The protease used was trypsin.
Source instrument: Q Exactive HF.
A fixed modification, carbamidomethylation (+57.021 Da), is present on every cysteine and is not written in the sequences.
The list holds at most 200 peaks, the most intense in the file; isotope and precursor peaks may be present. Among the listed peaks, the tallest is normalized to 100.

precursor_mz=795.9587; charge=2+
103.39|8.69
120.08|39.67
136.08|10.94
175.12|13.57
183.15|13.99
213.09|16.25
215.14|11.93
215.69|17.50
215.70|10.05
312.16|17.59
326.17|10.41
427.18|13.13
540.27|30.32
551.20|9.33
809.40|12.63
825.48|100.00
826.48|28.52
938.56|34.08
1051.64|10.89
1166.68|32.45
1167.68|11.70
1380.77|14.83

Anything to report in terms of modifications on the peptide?
No.

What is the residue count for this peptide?
14 amino acid residues.

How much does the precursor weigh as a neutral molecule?
A neutral mass of 1589.903 Da follows from (m/z − 1.00728) × 2.

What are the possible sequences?
1) LPDVDLLPELITPR | confident, 99%

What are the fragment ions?
175.12 y1; 183.15 a2; 213.09 internal PD; 215.14 internal IT; 312.16 internal PDV; 326.17 b3; 427.18 internal PDVD; 540.27 b5; 825.48 y7; 826.48 y7 iso1; 938.56 y8; 1051.64 y9; 1166.68 y10; 1167.68 y10 iso1; 1380.77 y12